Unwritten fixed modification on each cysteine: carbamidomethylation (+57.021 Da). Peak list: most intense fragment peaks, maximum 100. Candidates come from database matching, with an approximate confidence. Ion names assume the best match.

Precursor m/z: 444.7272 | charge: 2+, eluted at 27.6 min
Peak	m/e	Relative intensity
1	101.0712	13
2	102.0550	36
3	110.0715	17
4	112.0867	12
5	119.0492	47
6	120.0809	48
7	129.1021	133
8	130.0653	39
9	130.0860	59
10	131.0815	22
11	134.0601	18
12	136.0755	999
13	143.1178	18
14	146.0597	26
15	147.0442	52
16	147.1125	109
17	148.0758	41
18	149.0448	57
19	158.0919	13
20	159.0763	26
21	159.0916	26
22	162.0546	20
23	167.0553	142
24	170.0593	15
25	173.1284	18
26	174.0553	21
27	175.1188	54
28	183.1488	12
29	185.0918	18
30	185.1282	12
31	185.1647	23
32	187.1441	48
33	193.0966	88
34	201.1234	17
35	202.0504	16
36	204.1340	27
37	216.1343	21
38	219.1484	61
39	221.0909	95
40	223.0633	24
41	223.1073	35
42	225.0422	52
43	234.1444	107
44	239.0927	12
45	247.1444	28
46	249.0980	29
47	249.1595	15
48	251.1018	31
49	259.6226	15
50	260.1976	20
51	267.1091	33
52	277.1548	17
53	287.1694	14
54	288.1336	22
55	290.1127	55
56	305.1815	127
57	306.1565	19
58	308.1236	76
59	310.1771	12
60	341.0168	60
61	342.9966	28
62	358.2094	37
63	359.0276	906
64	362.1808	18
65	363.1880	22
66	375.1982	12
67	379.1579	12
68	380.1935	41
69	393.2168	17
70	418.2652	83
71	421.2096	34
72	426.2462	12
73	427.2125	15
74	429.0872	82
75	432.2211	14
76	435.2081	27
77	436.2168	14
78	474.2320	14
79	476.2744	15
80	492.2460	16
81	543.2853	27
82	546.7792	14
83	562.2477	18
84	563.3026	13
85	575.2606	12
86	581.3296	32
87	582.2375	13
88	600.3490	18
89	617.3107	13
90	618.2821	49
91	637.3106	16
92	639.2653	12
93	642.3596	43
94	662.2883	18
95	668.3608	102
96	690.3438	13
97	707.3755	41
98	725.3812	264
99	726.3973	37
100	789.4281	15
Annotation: 129.1021: y1-H2O+ | 130.0860: y1-NH3+ | 131.0815: internal AS-CO | 136.0755: imm. Y | 147.1125: y1+ | 159.0763: internal AS | 185.1282: internal IA | 193.0966: a2+ | 201.1234: y4-NH3++ | 216.1343: y2-H2O+ | 221.0909: b2+ | 223.1073: internal SY-CO | 234.1444: y2+ | 249.1595: internal YI-CO | 251.1018: internal SY | 277.1548: internal YI | 287.1694: y3-H2O+ | 290.1127: b3-H2O+ | 305.1815: y3+ | 308.1236: b3+ | 418.2652: y4+ | 421.2096: internal GSYI | 436.2168: p-NH3++ | 581.3296: y5+ | 668.3608: y6+ | 707.3755: y7-H2O+ | 725.3812: y7+
Sequences that fit:
- YGSYIASK (confidence 0.99)
Formula: C41H61N9O13
Theoretical neutral mass: 887.4389 Da
Explained intensity: 48%
Bond coverage: 7 of 7
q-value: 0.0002
Residues the ladder does not order: none

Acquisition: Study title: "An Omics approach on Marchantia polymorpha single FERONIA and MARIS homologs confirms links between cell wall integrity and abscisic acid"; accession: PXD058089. The biological source of the sample is Marchantia polymorpha. Recorded for this sample: run type: fraction series; material: thallus with rhizoids; pooled conditions: Tak-1, Tak-2, Mpfer-1, Mpmri-1; extract: strong cation exchange fractionation; fraction: SCX fraction 7. The peptides come from proteins digested with trypsin. Recorded with HCD fragmentation (instrument: Q Exactive Plus).